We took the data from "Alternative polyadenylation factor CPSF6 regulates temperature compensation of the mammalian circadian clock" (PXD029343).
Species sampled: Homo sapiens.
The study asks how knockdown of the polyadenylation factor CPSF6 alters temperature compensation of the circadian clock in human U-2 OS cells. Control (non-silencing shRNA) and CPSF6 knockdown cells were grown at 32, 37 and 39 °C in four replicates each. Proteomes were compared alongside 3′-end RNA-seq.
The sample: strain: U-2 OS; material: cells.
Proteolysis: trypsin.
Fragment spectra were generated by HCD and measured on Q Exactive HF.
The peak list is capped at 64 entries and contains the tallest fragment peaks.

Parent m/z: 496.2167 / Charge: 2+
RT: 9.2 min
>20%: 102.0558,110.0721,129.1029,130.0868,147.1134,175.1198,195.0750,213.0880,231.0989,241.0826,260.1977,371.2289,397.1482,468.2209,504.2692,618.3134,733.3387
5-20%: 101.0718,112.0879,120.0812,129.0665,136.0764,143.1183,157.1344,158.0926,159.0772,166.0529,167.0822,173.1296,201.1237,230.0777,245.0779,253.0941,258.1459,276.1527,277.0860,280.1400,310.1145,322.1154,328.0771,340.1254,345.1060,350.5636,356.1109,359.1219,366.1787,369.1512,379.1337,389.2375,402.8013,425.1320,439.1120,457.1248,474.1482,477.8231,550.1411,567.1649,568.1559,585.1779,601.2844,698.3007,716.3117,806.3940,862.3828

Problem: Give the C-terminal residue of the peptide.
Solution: K (lysine).

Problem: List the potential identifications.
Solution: EEDNDEIK, probability 99%

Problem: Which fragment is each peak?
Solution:
147.11	y(1)
260.20	y(2)
389.24	y(3)
504.27	y(4)
618.31	y(5)
733.34	y(6)
862.38	y(7)
129.10	y(1)-H2O
130.09	y(1)-NH3
371.23	y(3)-H2O
601.28	y(5)-NH3
716.31	y(6)-NH3
241.08	b(2)-H2O
356.11	b(3)-H2O
585.18	b(5)-H2O
102.06	a(1)
231.10	a(2)
345.11	int(DND)
359.12	int(EDN)
474.15	int(EDND)

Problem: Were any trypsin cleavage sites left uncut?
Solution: There are none.

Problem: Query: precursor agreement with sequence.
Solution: m/z calculated: 496.2144. Resulting error: +4.7 ppm.

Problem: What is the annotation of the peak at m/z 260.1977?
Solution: Peak m/z 260.1977 -> y(2): the last 2 residues (IK), charge 1+.

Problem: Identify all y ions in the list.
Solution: y1, y2, y3, y4, y5, y6 and y7.